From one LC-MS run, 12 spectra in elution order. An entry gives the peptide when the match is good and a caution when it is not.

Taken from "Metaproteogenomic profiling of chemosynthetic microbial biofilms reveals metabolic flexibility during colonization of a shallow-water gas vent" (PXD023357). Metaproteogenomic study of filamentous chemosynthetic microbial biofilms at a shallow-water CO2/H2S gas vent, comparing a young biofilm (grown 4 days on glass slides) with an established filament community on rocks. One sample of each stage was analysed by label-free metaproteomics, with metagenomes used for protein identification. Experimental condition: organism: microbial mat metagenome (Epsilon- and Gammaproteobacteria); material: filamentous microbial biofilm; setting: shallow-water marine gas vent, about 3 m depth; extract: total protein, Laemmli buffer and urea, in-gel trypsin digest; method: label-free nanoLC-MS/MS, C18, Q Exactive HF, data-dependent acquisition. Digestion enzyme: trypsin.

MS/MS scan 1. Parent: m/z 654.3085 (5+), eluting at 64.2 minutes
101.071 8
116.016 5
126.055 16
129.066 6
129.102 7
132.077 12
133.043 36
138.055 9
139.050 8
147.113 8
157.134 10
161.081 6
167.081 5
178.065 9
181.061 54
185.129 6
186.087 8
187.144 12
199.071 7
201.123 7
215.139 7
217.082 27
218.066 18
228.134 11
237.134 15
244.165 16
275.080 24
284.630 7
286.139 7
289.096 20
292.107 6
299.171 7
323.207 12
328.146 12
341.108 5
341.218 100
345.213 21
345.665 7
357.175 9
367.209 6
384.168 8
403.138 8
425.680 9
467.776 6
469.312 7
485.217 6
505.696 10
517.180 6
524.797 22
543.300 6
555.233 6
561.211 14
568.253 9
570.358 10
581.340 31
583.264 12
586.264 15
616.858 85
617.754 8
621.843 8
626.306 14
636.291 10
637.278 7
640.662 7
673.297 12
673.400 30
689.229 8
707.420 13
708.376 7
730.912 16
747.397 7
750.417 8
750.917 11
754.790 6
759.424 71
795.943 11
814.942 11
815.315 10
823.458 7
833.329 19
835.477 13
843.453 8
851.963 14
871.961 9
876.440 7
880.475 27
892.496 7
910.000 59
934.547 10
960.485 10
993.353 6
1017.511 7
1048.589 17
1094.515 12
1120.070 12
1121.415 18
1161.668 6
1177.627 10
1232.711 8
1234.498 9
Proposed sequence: VHM(+15.99)TTSC(+57.02)C(+57.02)QINC(+57.02)GGQGDIAIN(+0.98)VQHVKPPK via the M+1 peak 50%; else VHM(+15.99)TTSC(+57.02)C(+57.02)QINC(+57.02)GGQGDIAINVQ(+0.98)HVKPPK via the M+1 peak 15%; else VHM(+15.99)TTSC(+57.02)C(+57.02)QINC(+57.02)GGQ(+0.98)GDIAINVQHVKPPK via the M+1 peak 15%; else VHM(+15.99)TTSC(+57.02)C(+57.02)QIN(+0.98)C(+57.02)GGQGDIAINVQHVKPPK via the M+1 peak 5%
Peak identities (first sequence):
341.22: y3
133.04: imm. C(cam)
275.08: internal C(+57.02)GG
833.33: b7
1121.42: b9
244.17: y2
237.13: b2
586.26: b5
561.21: b9(2+)
673.30: b6
328.15: b6-18(2+)
323.21: y3-18
750.92: y14-17(2+) M+1
815.32: b7-18
1234.50: b10
568.25: b5-18
357.18: internal GDIA
403.14: internal C(+57.02)GGQ
384.17: b3
617.75: b10(2+)
101.07: imm. Q
750.42: y14-17(2+)
147.11: y1
286.14: internal GDI
469.31: y4
284.63: b5-18(2+)
129.10: y1-18
485.22: b4
754.79: b12(2+)
993.35: b8

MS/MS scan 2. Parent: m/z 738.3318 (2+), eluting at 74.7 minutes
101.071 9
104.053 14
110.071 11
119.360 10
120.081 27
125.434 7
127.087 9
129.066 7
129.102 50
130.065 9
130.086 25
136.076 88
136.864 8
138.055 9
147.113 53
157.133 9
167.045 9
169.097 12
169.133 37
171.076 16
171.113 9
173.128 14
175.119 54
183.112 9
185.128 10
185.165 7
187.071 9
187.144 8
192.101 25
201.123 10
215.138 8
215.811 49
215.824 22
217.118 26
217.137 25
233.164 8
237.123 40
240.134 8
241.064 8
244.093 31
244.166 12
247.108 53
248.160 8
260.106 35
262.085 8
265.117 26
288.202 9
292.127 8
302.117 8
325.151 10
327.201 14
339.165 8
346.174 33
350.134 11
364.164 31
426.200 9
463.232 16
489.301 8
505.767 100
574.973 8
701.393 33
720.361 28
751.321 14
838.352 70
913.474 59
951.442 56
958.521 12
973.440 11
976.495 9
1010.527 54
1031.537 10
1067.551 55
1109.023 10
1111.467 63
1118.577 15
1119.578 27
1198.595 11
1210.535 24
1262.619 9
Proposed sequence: YTVC(+57.02)ISC(+57.02)QVGC(+57.02)K via the M+1 peak 99%
Peak identities:
136.08: imm. Y
838.35: y7
1111.47: y9
951.44: y8
247.11: b2-18
147.11: y1
129.10: y1-18
237.12: a2
346.17: b3-18
364.16: y3
265.12: b2
130.09: y1-17
1210.54: y10
463.23: y4
751.32: y6
101.07: imm. Q

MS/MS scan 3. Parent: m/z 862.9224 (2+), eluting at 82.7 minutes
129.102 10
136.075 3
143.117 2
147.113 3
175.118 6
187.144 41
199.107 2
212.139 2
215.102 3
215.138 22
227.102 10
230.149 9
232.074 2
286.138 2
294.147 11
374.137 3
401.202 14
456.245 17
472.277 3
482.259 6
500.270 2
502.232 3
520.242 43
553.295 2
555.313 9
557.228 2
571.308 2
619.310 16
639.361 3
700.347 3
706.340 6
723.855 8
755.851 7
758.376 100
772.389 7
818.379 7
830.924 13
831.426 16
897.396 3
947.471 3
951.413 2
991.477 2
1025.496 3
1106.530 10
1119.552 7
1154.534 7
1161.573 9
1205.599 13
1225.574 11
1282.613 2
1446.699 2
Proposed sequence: no reliable match

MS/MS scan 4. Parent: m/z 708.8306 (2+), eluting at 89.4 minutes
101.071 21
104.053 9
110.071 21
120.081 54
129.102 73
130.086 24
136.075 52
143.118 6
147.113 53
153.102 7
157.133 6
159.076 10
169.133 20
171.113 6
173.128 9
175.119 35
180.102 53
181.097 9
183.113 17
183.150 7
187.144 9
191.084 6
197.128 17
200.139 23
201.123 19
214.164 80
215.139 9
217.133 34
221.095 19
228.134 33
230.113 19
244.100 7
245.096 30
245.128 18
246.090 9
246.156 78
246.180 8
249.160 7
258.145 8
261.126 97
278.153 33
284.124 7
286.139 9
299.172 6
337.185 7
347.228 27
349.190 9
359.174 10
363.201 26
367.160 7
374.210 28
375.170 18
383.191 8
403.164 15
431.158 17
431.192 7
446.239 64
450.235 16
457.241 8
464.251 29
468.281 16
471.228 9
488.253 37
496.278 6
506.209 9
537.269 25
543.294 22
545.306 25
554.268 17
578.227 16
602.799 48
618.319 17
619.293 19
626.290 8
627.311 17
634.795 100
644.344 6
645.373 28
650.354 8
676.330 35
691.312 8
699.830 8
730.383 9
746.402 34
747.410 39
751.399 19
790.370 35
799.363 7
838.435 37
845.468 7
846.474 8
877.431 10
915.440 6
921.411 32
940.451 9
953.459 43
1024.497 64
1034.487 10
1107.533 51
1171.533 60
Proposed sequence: FPM(+15.99)ADSTLSTAMK via the M+1 peak 99%
Peak identities:
634.80: y12(2+)
261.13: y2-17
129.10: y1-18
1024.50: y10
1171.53: y11
120.08: imm. F
147.11: y1
1107.53: y11-64
602.80: y12-64(2+)
953.46: y9
838.44: y8
676.33: p-64(2+)
217.13: a2
278.15: y2
537.27: y5
130.09: y1-17
751.40: y7
245.13: b2
431.16: internal PM(+15.99)AD
450.24: y4
578.23: b5
349.19: y3
104.05: imm. M
650.35: y6

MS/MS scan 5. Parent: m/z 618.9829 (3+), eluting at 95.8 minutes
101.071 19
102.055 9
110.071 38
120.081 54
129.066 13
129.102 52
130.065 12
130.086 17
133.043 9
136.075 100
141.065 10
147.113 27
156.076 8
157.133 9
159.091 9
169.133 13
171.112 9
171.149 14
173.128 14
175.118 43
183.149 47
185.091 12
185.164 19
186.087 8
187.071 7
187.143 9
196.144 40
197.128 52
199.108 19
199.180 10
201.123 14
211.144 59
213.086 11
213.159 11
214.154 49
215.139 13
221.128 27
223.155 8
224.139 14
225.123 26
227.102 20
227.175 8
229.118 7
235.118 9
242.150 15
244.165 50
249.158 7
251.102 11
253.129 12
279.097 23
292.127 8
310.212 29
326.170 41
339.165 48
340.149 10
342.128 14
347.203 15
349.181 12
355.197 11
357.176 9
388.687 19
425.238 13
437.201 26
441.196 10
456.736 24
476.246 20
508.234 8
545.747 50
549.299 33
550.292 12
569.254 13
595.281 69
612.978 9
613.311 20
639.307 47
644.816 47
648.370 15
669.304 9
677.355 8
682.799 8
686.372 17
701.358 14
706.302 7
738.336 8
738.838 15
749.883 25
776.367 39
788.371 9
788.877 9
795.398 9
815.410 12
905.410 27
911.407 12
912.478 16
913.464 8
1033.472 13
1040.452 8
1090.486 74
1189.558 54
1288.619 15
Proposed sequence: unidentified

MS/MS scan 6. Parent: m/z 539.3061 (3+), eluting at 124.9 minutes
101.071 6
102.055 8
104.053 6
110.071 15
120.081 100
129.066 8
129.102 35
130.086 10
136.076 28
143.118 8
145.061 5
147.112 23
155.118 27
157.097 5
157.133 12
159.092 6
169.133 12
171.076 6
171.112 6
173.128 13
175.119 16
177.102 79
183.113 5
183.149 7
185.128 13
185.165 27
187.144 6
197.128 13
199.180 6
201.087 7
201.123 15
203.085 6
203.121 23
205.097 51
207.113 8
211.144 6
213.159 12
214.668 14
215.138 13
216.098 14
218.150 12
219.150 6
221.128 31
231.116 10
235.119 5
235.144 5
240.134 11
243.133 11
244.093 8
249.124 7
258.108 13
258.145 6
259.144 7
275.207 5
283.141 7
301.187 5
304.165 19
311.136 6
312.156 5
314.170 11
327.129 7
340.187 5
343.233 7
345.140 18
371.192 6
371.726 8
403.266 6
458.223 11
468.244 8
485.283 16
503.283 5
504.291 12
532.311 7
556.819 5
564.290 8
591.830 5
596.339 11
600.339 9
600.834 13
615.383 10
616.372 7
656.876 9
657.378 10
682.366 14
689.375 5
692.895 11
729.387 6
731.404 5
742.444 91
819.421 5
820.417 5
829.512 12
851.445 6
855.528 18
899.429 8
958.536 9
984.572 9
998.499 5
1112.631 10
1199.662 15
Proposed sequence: unassigned

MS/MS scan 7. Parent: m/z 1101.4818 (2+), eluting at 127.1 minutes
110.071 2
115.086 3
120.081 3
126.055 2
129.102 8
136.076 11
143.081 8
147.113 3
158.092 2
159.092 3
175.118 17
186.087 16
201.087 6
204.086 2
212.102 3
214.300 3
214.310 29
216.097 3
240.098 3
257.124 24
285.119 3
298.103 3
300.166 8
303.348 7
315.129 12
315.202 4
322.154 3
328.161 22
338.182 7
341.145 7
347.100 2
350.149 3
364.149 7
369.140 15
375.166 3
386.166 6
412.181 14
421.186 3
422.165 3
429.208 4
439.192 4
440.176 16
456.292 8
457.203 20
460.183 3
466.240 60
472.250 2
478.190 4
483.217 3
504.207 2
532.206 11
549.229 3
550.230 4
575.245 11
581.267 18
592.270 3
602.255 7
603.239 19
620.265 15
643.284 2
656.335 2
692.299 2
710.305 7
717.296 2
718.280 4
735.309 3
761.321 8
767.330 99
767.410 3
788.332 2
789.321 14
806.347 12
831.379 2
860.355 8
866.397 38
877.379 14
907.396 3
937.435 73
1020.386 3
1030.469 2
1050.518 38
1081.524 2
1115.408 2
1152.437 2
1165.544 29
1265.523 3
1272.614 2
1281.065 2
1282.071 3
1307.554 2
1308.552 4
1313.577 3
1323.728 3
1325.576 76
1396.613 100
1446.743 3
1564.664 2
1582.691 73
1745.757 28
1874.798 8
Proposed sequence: AANAEYWACDIAVGEDGQYR 70%; else AANAEYWACDIAVGEGDQYR 20%; else AANAEYWACDIAGVEDGQYR 10%
Peak identities (first sequence):
1396.61: y13
767.33: y6
1325.58: y12
1582.69: y14
466.24: y3
1745.76: y15
257.12: b3
328.16: b4
457.20: b5
603.24: b6-17
175.12: y1
440.18: b5-17
186.09: internal AN
620.27: b6
789.32: b7-17
877.38: b8
806.35: b7
315.13: internal NAE
136.08: imm. Y
300.17: a4
860.36: b8-17
143.08: b2
1874.80: y16
602.26: b6-18
338.18: y2
364.15: internal AEY
386.17: internal ANAE
201.09: internal AE
550.23: internal AEYW
429.21: a5
478.19: internal NAEY
439.19: b5-18
1308.55: y12-17
159.09: imm. W
350.15: internal YW
592.27: a6
240.10: b3-17
322.15: internal YW-28
421.19: internal YWA
115.09: a2
1564.66: b15
1307.55: y12-18
788.33: b7-18
158.09: y1-17

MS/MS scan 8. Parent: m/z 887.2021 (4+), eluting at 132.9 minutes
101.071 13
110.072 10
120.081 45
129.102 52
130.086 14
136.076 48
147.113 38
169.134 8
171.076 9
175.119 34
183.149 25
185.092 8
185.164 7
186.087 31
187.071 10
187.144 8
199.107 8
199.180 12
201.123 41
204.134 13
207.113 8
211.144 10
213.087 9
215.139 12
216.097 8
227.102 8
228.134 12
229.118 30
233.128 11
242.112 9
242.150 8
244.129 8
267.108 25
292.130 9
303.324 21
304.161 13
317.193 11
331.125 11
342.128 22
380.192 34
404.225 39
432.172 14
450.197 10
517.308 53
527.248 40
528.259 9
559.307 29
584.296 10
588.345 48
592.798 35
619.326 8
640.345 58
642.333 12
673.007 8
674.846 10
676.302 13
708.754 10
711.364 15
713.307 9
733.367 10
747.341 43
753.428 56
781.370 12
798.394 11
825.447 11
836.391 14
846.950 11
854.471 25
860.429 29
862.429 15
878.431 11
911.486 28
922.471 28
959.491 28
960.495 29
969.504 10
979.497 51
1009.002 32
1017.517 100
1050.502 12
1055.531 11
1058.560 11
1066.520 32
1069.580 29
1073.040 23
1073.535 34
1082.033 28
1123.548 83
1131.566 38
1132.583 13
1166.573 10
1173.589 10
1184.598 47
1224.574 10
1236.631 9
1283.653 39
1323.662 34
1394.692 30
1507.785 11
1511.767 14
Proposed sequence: EHIFILTGTGDVVEPEDGKIASIGSGGNYAISAAR via the M+1 peak 95%; else HEIFILTGTGDVVEPEDGKIASIGSGGNYAISAAR via the M+1 peak 5%
Peak identities (first sequence):
1017.52: y21(2+)
1123.55: y12
640.35: b5
753.43: b6
517.31: y5
979.50: y10
136.08: imm. Y
588.35: y6
1184.60: b11
120.08: imm. F
201.12: internal SI
527.25: internal PEDGK
1283.65: b12
404.23: y4
1131.57: y23(2+)
592.80: b11(2+)
1073.54: y22-18(2+) M+1
175.12: y1
1323.66: y14
380.19: b3
1009.00: y21-17(2+)
1066.52: y11
229.12: internal VE
1394.69: y15
860.43: b16-18(2+)
1082.03: y22(2+)
922.47: y9
911.49: b8
267.11: b2
854.47: b7
1073.04: y22-18(2+)
342.13: internal PED
1511.77: b14
215.14: internal LT
642.33: b12(2+)
317.19: y3
846.95: y18(2+)
331.13: internal GTGD
1507.79: y16
110.07: imm. H
1166.57: b11-18
1236.63: y13
216.10: internal GTG
187.14: internal LT-28
227.10: internal EP
199.11: internal EP-28

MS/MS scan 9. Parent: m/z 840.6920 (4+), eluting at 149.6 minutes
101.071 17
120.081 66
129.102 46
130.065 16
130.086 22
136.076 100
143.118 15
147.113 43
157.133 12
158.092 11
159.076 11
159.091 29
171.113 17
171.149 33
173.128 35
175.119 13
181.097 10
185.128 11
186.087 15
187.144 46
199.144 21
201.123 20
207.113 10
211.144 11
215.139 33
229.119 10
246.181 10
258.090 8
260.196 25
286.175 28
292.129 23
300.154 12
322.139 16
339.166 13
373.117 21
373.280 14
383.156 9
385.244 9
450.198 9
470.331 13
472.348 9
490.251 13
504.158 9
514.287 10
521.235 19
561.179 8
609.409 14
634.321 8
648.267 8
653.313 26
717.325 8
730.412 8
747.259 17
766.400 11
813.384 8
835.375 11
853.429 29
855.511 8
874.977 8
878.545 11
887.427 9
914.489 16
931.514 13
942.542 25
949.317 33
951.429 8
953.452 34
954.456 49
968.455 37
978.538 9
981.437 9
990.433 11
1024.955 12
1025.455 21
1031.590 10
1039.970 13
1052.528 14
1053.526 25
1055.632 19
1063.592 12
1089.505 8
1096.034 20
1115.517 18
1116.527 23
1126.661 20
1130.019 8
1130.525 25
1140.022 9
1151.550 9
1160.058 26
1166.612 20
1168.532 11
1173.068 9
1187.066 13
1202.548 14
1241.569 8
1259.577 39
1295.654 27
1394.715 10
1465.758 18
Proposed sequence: TGYQAIADEWVGIKPGTDAMLALSMMHVLLK 90%
Peak identities:
136.08: imm. Y
129.10: y1-18
187.14: y3(2+)
147.11: y1
159.09: imm. W
260.20: y2
130.09: y1-17
521.24: b5
101.07: imm. Q
322.14: b3
373.28: y3
609.41: y5
300.15: internal IAD
159.08: b2
385.24: internal LALS
450.20: b4
472.35: y4
634.32: b6

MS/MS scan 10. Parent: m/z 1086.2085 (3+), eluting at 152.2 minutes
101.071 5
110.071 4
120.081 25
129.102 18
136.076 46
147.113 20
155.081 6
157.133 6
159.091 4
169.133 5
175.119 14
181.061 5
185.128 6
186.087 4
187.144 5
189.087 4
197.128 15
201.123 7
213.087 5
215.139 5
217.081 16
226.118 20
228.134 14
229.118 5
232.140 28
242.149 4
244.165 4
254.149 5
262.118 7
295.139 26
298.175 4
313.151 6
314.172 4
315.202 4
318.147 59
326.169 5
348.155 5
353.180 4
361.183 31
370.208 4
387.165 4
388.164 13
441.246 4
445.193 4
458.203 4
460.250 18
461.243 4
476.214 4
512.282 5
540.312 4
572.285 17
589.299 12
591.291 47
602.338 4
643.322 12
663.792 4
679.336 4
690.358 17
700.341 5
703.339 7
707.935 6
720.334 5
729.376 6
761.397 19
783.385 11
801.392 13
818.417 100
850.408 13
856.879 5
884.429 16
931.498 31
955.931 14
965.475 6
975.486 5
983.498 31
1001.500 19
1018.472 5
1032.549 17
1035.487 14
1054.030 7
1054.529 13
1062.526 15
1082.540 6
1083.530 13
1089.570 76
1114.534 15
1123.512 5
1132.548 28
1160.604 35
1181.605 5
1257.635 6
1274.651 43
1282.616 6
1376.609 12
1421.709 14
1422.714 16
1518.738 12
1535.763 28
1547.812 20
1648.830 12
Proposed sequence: MGAQLAAGTTVMPGASYINFNAGTLGAVMVEGR via the M+1 peak 99%
Peak identities:
818.42: y8
1089.57: y11
591.29: y5
136.08: imm. Y
1274.65: y13
1160.60: y12
983.50: b11-18
931.50: y9
361.18: y3
232.14: y2
1535.76: y15
1132.55: b12
120.08: imm. F
226.12: internal PGA
761.40: y7
1001.50: b11
460.25: y4
690.36: y6
1032.55: y10
572.29: b6
884.43: b10-18
1422.71: y14 M+1
197.13: internal TL-18
1062.53: y21(2+)
1114.53: b12-18
175.12: y1
1421.71: y14
228.13: internal IN
388.16: b4
801.39: b9
589.30: internal PGASYI
1648.83: y16
643.32: b7
1518.74: y15-17
783.39: b9-18
201.12: internal TV
262.12: internal NF
155.08: internal PG
185.13: internal LA
157.13: internal LA-28
313.15: internal PGAS
215.14: internal TL
229.12: internal VE
187.14: internal TL-28
700.34: b8
101.07: imm. Q
370.21: internal GAQL
186.09: internal NA
242.15: internal QL
476.21: internal PGASY

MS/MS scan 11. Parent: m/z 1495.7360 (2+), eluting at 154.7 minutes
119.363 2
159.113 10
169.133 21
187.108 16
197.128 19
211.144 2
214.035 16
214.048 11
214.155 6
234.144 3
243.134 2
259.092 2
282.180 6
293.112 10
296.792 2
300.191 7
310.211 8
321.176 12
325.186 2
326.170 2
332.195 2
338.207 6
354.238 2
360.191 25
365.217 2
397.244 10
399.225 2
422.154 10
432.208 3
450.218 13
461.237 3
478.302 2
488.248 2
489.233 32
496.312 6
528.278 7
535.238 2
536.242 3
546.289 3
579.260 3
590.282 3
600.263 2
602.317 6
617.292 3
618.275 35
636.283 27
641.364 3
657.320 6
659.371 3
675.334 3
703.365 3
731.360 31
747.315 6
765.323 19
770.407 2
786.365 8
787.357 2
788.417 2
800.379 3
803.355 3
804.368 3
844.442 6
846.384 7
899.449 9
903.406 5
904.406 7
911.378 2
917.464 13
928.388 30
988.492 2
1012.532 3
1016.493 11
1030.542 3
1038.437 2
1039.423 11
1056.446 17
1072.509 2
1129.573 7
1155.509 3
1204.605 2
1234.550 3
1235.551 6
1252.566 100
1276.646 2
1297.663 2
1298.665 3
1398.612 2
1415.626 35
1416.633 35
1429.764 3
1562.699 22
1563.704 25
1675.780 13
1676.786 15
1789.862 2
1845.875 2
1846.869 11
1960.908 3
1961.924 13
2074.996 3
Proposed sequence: SVLPVYEELN(+0.98)GLLFYPVQYEGEESSK 90%
Peak identities:
1252.57: y11
618.28: y6-18
1416.63: y12 M+1
1415.63: y12
489.23: internal PVYE
731.36: internal PVYEEL
928.39: y8
636.28: y6
1563.70: y13 M+1
360.19: internal PVY
1562.70: y13
169.13: internal PV-28
197.13: internal PV
765.32: y7
1056.45: y9
187.11: b2
1676.79: y14 M+1
917.46: b8
450.22: y4
1675.78: y14
321.18: y3
1039.42: y9-17
293.11: internal YE
422.15: internal YEE
159.11: a2
397.24: b4
899.45: b8-18
310.21: internal VLP
300.19: b3
747.32: y7-18
282.18: b3-18
496.31: b5
1960.91: y17
1030.54: b9
1234.55: y11-18
641.36: b6-18
1012.53: b9-18
579.26: y5
1298.67: b12-18 M+1
234.14: y2
1155.51: y10
659.37: b6
617.29: internal PVQYE
432.21: y4-18
1038.44: y9-18
770.41: b7-18
325.19: internal PVQ
488.25: internal YPVQ
1398.61: y12-17
243.13: internal EL
211.14: internal LP
1297.66: b12-18
1845.88: y16
788.42: b7
478.30: b5-18
535.24: internal YEEL
399.23: internal LN(+0.98)GL
259.09: internal EE

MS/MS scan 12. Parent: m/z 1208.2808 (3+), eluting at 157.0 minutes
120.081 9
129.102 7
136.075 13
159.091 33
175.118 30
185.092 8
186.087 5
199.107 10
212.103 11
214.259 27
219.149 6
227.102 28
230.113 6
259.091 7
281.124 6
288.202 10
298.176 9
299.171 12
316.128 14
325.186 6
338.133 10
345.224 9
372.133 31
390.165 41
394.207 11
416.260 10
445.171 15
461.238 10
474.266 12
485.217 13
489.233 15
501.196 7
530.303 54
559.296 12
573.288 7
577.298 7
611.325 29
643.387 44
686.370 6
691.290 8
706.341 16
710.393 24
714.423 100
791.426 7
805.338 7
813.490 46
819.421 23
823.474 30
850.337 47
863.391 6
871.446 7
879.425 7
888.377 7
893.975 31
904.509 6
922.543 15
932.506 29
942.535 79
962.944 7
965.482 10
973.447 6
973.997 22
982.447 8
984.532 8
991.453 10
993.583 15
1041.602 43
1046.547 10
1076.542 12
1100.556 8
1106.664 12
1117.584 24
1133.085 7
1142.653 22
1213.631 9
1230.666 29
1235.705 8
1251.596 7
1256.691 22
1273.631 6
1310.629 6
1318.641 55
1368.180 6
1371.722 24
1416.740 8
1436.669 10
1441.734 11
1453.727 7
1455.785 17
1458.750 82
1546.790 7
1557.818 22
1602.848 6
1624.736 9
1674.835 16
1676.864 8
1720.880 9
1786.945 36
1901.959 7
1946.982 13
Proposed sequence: VFSKDEIINALWEEPEYVSDNTVEVAINQIR via the M+2 peak 99%
Peak identities:
714.42: y6
1458.75: y13
942.54: y8
530.30: y4
813.49: y7
643.39: y5
1041.60: y9
390.17: internal PEY
159.09: imm. W
175.12: y1
1230.67: b11
932.51: b8
227.10: internal EP
1371.72: y12
1117.58: b10
819.42: b7
974.00: y17(2+)
1142.65: y10
1557.82: y14
1256.69: y11
706.34: b6
1674.84: b14
489.23: internal PEYV
445.17: internal WEE
316.13: internal WE
1946.98: y17
136.08: imm. Y
299.17: internal INA
559.30: b10(2+)
1441.73: y13-17
199.11: internal EP-28
288.20: y2
965.48: y17-17(2+)
1046.55: b9
416.26: y3
1720.88: y15
120.08: imm. F
691.29: internal PEYVSD
1416.74: b12
1100.56: b10-17
259.09: internal EE
577.30: b5
791.43: a7
219.15: a2
904.51: a8
186.09: internal NA